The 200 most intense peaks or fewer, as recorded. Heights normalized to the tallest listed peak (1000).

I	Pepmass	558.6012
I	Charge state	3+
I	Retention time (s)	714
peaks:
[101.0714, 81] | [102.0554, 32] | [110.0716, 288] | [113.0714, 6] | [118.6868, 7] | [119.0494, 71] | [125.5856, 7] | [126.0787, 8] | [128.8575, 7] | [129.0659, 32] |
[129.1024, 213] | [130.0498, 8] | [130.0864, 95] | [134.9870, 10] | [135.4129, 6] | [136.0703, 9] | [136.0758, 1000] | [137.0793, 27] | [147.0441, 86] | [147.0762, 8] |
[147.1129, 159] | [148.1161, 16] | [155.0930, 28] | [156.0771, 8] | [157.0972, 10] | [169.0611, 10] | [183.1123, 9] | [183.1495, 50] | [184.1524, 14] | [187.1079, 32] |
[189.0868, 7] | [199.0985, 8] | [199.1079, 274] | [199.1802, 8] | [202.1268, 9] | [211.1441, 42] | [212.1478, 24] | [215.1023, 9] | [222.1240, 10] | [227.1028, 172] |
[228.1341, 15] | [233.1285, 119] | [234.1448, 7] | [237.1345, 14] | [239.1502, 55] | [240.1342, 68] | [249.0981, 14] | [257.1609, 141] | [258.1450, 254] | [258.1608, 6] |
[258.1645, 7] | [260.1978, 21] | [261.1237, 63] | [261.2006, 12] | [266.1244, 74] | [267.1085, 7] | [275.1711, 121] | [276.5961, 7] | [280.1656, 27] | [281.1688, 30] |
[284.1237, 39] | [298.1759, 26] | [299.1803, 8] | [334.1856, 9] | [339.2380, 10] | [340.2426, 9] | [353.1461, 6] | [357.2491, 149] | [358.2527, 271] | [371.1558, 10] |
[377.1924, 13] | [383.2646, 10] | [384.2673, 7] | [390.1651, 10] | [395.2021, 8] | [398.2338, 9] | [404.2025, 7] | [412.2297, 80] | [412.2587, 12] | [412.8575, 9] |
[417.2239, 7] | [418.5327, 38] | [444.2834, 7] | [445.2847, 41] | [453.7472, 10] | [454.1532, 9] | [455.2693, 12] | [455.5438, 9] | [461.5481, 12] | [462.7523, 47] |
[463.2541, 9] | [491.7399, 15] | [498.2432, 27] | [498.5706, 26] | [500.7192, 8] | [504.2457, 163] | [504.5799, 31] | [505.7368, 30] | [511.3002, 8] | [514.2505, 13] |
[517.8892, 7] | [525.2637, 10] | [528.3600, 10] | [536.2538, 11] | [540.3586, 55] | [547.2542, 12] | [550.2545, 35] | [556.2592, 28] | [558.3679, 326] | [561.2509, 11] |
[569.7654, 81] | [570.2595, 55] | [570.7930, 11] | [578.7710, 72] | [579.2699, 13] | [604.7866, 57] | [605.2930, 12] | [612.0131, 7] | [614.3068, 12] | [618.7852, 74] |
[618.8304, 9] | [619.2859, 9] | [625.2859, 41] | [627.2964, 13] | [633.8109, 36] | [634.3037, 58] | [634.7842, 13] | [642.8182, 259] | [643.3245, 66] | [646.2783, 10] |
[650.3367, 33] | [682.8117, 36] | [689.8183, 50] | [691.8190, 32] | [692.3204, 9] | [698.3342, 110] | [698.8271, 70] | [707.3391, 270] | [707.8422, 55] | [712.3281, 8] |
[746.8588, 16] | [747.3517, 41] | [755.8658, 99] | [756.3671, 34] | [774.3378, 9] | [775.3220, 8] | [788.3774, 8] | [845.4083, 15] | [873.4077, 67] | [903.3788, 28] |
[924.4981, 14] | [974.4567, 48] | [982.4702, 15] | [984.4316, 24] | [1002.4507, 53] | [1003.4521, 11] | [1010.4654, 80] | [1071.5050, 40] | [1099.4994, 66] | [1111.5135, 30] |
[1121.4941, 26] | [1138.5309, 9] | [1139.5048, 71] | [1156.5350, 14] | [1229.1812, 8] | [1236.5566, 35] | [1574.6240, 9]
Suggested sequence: YPEGSSEERQVHQK
Confidence: 99%
Mods: none | Precursor error: +0.8 ppm | From protein: Protein-glutamine gamma-glutamyltransferase E (Tgm3, Q08189) | Protein's organism: Mus musculus | Precursor neutral mass: 1672.782 Da | Residues whose order the peaks leave open: S6-E7, R9-Q10
Ions assigned:
imm Y: 136.0758
imm H: 110.0716
internal PE-CO: 199.1079
y12^2: 707.3391
y11^2: 642.8182
y2-NH3: 258.1450
y1-H2O: 129.1024
internal PE: 227.1028
y13^3: 504.2457
y1: 147.1129
y2-H2O: 257.1609
y2: 275.1711
a2: 233.1285
y12-H2O^2: 698.3342
y13^2: 755.8658
y1-NH3: 130.0864
imm Q: 101.0714
y3: 412.2297
internal HQ: 266.1244
y12-NH3^2: 698.8271
y11^2 iso1: 643.3245
b2: 261.1237
y11-NH3^2: 634.3037
y12^2 iso1: 707.8422
y7^2: 462.7523
y13-NH3^2: 747.3517
internal PEG: 284.1237
y11-H2O^2: 633.8109
y13^2 iso1: 756.3671
imm E: 102.0554
y13^3 iso1: 504.5799
imm Y iso1: 137.0793
y1 iso1: 148.1161
y13-H2O^2: 746.8588
internal QV: 228.1341
internal VH: 237.1345
y7: 924.4981
y10^2: 614.3068
y9^2: 570.7930
b3: 390.1651
internal PEGS: 371.1558
y7-H2O^2: 453.7472
y7^2 iso1: 463.2541
y6^2: 398.2338
y4: 511.3002
y3-NH3: 395.2021
y2-H2O iso1: 258.1645

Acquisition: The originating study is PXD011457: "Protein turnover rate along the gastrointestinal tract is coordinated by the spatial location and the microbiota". Sample origin: Mus musculus. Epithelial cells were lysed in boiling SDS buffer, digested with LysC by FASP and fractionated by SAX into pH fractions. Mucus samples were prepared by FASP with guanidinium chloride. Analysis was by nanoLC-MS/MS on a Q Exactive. Recorded for this sample: treatment: germ-free. The experiment used HCD for fragmentation.